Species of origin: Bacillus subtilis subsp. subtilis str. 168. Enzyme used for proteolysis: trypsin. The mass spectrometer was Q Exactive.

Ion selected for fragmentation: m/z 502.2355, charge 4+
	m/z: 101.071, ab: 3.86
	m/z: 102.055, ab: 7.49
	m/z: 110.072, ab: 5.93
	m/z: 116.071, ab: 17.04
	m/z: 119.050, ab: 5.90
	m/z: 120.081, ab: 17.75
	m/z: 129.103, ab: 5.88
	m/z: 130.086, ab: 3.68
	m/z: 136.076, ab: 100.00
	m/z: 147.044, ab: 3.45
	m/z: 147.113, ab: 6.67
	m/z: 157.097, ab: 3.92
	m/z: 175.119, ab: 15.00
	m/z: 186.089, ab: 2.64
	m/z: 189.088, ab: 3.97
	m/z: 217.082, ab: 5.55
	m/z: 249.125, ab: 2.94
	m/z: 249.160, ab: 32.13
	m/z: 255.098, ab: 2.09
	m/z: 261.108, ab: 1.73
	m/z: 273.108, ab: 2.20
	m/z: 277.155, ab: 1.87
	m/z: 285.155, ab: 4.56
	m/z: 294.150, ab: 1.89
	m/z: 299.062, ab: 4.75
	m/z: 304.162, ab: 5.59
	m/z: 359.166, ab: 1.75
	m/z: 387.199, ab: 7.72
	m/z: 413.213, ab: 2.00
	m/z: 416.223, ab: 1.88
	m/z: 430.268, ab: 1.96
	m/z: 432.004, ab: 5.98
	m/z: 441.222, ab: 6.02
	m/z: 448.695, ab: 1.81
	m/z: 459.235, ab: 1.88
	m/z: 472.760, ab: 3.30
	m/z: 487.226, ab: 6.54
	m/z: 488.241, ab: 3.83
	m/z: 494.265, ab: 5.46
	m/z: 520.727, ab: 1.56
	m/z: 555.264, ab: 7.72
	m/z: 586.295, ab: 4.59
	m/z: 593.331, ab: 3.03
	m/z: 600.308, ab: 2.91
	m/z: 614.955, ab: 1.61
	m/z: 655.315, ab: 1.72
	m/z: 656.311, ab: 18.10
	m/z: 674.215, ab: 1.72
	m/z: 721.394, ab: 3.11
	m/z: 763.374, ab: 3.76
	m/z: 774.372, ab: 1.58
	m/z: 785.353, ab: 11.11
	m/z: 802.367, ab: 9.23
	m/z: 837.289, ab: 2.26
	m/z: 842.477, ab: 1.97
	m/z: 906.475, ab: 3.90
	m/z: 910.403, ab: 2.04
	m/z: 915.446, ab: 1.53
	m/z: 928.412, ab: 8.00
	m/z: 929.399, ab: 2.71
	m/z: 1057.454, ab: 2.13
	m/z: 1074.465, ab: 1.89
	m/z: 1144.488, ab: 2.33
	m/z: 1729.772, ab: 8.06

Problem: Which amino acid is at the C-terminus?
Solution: Arginine, written R.

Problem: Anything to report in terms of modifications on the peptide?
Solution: Reportable modification: yes; methylation on E10.

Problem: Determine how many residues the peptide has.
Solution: Peptide length = 16 residues.

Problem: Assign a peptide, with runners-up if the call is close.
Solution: YISRDQVSEE(+14.02)ETNHER
Probability: 0.85

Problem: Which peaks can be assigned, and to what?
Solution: 136.076 imm. Y | 249.160 a2 | 656.311 y5 | 175.119 y1 | 785.353 y6 | 1729.772 y14 | 928.412 y7 | 555.264 y4 | 102.055 imm. E | 487.226 int(SRDQ) | 441.222 y3 | 110.072 imm. H | 304.162 y2 | 217.082 int(SE) | 189.088 int(SE-CO) | 101.071 imm. Q | 763.374 b6 | 1144.488 y9 | 273.108 int(EE(+14.02)) | 1057.454 y8 | 255.098 int(EE(+14.02)-H2O) | 910.403 y7-H2O | 277.155 b2 | 359.166 int(SRD) | 614.955 y15^3

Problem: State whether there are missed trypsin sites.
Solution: Yes; the enzyme missed 1, after R4.

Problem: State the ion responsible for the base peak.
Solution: m/z 136.076: imm. Y, the immonium ion of tyrosine.